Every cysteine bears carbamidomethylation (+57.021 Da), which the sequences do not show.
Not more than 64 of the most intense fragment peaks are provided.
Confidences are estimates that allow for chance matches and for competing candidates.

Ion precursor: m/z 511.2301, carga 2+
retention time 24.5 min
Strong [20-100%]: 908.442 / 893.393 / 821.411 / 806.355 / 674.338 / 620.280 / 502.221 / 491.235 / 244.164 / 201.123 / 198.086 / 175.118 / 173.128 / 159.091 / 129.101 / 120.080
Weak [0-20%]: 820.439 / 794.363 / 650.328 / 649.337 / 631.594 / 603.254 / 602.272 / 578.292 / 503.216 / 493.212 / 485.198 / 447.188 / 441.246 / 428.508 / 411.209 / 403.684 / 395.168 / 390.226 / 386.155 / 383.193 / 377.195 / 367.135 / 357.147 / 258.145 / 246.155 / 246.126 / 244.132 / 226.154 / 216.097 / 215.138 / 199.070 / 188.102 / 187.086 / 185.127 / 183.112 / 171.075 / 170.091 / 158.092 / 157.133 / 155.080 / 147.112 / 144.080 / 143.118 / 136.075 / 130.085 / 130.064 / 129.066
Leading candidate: QSWENMAR
Est. probability: 99%
Alternatives: none close
Intensity explained: 49%; Bonds covered: 7 of 7; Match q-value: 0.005; Neutral mass: 1020.446 Da; Order not fixed by the main ion series: none
Fragment matches: 158.09 -> y1-NH3, 159.09 -> imm. W, 175.12 -> y1, 188.10 -> a2, 198.09 -> b2-H2O, 199.07 -> b2-NH3, 216.10 -> b2, 246.13 -> y4++, 246.16 -> y2, 377.20 -> y3, 395.17 -> y6-NH3++, 403.68 -> y6++, 491.24 -> y4, 502.22 -> parent-H2O++, 602.27 -> y5-H2O, 603.25 -> y5-NH3, 620.28 -> y5, 806.36 -> y6, 893.39 -> y7

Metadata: Organism(s): Caenorhabditis elegans. Sample conditions: material: embryos; treatment: heat stress (26 °C); extract: GFP-Trap immunoprecipitation. The peptides result from digestion with trypsin. MS instrument: Orbitrap Exploris 480 | fragmentation: HCD.